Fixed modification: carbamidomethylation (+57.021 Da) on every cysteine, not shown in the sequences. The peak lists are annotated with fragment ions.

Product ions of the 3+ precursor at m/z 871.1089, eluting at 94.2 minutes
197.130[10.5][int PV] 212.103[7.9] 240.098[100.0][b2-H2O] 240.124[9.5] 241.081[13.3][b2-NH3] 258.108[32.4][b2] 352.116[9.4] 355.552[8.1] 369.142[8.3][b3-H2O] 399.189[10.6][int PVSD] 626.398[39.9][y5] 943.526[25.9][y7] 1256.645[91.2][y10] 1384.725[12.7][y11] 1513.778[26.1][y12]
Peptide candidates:
1. EQEPVSDTLVEKPTDWMPQLLR	likely
2. EQEPVSDTIVEKPTDWMPQLLR	unlikely

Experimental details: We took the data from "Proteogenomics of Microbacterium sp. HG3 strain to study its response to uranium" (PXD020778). Organism(s): Microbacterium sp. Experimental condition: strain: HG3. The protein sample was treated with trypsin for digestion. Acquisition was done on Q Exactive HF.